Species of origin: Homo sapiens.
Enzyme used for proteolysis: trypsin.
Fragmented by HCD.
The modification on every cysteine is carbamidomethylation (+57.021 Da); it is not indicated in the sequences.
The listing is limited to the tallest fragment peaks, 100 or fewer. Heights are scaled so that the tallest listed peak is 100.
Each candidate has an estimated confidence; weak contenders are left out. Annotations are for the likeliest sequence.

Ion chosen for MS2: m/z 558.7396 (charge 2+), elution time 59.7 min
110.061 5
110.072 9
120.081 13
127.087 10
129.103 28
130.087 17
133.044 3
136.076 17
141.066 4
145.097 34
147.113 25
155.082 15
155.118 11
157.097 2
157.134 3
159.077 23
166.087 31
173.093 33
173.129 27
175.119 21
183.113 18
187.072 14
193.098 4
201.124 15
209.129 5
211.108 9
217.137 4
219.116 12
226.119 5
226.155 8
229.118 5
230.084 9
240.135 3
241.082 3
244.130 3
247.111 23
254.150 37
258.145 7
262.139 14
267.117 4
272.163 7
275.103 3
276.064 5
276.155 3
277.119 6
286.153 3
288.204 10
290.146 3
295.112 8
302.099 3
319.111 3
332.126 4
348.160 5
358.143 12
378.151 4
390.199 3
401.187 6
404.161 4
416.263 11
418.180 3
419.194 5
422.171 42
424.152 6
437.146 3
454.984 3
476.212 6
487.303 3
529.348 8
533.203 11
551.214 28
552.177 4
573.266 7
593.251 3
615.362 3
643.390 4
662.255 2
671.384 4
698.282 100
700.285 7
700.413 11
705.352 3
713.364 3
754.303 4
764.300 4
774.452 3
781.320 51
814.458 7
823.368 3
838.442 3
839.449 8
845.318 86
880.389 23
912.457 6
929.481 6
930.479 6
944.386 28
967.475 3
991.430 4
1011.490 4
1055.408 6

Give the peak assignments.
m/z 120.081: imm F
m/z 129.103: y1-H2O
m/z 130.087: y1-NH3
m/z 133.044: imm C(cam)
m/z 145.097: a2
m/z 147.113: y1
m/z 155.082: b2-H2O
m/z 173.093: b2
m/z 173.129: internal TV-CO
m/z 183.113: internal TV-H2O
m/z 201.124: internal TV
m/z 219.116: internal VM(+15.99)-CO
m/z 244.130: y2-H2O
m/z 247.111: internal VM(+15.99)
m/z 254.150: b3-H2O
m/z 262.139: y2
m/z 267.117: internal M(+15.99)F-CO
m/z 272.163: b3
m/z 276.064: internal CD
m/z 277.119: internal FE
m/z 295.112: internal M(+15.99)F
m/z 348.160: internal TVM(+15.99)
m/z 401.187: b4-H2O
m/z 404.161: y3-H2O
m/z 419.194: b4
m/z 422.171: y3
m/z 424.152: internal M(+15.99)FE
m/z 533.203: y4-H2O
m/z 551.214: y4
m/z 552.177: internal FECD
m/z 698.282: y5
m/z 781.320: y6-CH4SO
m/z 845.318: y6
m/z 880.389: y7-CH4SO
m/z 944.386: y7

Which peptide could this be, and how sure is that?
ATVM(+15.99)FECDK
Confidence in the match: very strong, 99%

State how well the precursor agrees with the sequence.
Theoretical m/z = 558.7386, thus error = +1.7 ppm.

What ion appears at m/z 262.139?
m/z 262.139 is labelled y2, which refers to the last 2 residues (DK), charge 1+.